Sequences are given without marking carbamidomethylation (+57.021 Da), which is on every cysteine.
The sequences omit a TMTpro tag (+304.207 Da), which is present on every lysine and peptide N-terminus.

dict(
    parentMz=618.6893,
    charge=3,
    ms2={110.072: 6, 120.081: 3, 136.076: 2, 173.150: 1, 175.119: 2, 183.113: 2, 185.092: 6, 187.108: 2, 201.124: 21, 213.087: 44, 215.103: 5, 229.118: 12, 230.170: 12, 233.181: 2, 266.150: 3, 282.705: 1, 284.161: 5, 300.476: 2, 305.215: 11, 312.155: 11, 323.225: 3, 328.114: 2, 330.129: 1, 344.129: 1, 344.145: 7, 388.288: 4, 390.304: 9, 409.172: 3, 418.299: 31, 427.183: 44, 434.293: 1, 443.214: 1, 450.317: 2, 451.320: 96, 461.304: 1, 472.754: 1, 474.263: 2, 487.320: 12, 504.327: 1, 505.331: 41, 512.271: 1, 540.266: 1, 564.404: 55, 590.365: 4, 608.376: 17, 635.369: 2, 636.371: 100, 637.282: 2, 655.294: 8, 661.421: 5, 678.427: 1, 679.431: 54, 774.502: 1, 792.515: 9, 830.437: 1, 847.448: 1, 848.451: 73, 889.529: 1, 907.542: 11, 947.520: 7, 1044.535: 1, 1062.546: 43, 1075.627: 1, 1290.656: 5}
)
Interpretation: ISMPDVDLDLK [99%]
Modifications: only the fixed ones | Molecular formula: C70[13C]14H142N14[15N]4O25S | Monoisotopic mass: 1853.0465 Da | Precursor mass error: -0.2 ppm | Backbone bonds with an ion: 9 of 10 | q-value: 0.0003 | Protein: LOW QUALITY PROTEIN: neuroblast differentiation-associated protein AHNAK-like (LOC103063636, A0A9F5N5L0) | Precursor neutral mass: 1853.046 Da | Order not fixed by the main ion series: P4-D5
Annotated peaks:
636.37,b3
451.32,y1
848.45,b5
564.40,y2
679.43,y3
427.18,internal-PDVD
213.09,internal-PD
1062.55,b7
505.33,b2
418.30,b1
201.12,internal-DL-CO
608.38,a3
229.12,internal-DL
487.32,b2-H2O
305.22,tag ion
907.54,y5
312.16,internal-PDV
390.30,a1
792.52,y4
655.29,internal-PDVDLD
947.52,b6
344.15,internal-DLD
185.09,internal-PD-CO
661.42,y3-H2O
215.10,internal-DV
1290.66,b9
187.11,internal-DV-CO
1044.54,b7-H2O
889.53,y5-H2O
540.27,internal-PDVDL
774.50,y4-H2O
282.71,y2++
344.13,internal-MPD
443.21,internal-DVDL
830.44,b5-H2O
434.29,y1-NH3
330.13,internal-DVD

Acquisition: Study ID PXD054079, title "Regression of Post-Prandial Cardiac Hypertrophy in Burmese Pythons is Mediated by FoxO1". Species of origin: Python bivittatus. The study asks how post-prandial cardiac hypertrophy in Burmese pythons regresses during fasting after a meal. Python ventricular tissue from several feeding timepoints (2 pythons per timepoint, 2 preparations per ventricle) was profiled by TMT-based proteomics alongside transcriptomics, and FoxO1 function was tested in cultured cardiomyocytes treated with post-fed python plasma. Sample conditions: material: heart ventricle tissue; mixed: pooled feeding timepoints (TMT multiplex). Protease used: trypsin. Spectra from Q Exactive HF-X. Note that fragments of known charge are reported as if singly charged.